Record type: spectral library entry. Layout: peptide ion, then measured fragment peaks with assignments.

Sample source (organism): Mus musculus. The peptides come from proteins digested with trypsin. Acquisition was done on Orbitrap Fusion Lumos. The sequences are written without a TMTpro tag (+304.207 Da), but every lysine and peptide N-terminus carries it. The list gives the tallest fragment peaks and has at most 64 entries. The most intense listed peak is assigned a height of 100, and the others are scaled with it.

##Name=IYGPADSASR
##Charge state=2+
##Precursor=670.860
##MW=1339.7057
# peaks
(420.220 | 100) y4
(1180.578 | 48)
(418.299 | 39) b1
(321.209 | 38)
(923.422 | 35) y9
(390.304 | 20) a1
(1179.577 | 20)
(638.383 | 18) b3
(175.119 | 18) y1
(305.214 | 17) intact tag
(760.359 | 16) y8
(921.499 | 15) b6
(581.362 | 15) b2
(230.170 | 14)
(1111.550 | 9)
(245.124 | 9) y2-17
(548.300 | 8)
(703.338 | 7) y7
(1036.505 | 6)
(451.320 | 6)
(402.210 | 6) y4-18
(743.334 | 6) y8-17
(1162.555 | 6)
(284.124 | 6) internal PAD
(158.092 | 5) y1-17
(341.145 | 5) internal GPAD
(508.342 | 5)
(906.398 | 5) y9-17
(1008.532 | 5) b7
(806.473 | 5) b5
(1322.704 | 5)
(504.209 | 5)
(351.220 | 4)
(794.494 | 4)
(681.409 | 4)
(433.273 | 4)
(891.474 | 4)
(834.453 | 4)
(686.312 | 4) y7-17
(762.431 | 4)
(580.363 | 4)
(661.384 | 3)
(333.188 | 3) y3
(909.513 | 3)
(535.247 | 3) y5
(1108.539 | 3)
(648.390 | 3)
(232.177 | 3)
(1093.530 | 3)
(262.151 | 2) y2
(406.262 | 2)
(1079.568 | 2) b8
(1208.574 | 2)
(316.161 | 2) y3-17
(1037.584 | 2)
(371.156 | 2) internal PADS
(735.437 | 2) b4
(517.237 | 2) y5-18
(905.413 | 2) y9-18
(553.368 | 2) a2
(112.087 | 2) immonium R-17
(694.405 | 2)
(1112.634 | 2)
(388.288 | 2)
Estimated probability: 0.99

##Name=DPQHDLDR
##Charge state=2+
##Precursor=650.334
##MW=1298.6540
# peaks
(880.423 | 100) y7
(420.240 | 50) b1
(403.229 | 20) y3
(175.118 | 20) y1
(1202.746 | 19)
(897.435 | 13) b5
(1142.532 | 11)
(1125.536 | 7)
(1138.520 | 7)
(645.351 | 5) b3
(706.312 | 5) internal PQHDLD
(1127.511 | 3)
(1042.612 | 3)
(478.203 | 3) internal PQHD
(1281.645 | 3)
(1125.547 | 3) b7
(357.166 | 3)
(655.314 | 3) y5
(230.169 | 3)
(820.389 | 3)
(305.213 | 2) intact tag
(1239.623 | 2)
(862.411 | 2) y7-18
(518.255 | 2) y4
(110.071 | 2) immonium H
(348.255 | 2)
(618.849 | 2)
(595.282 | 2)
(1070.496 | 2)
(1185.726 | 2)
(290.145 | 1) y2
(481.204 | 1) internal HDLD
(638.290 | 1) y5-17
(724.326 | 1)
(591.286 | 1) internal PQHDL
(978.429 | 1)
(388.287 | 1)
(233.179 | 1)
(253.093 | 1) internal HD
(419.238 | 1)
(969.423 | 1)
(601.377 | 1)
(149.219 | 1)
(1121.497 | 1)
Estimated probability: 0.99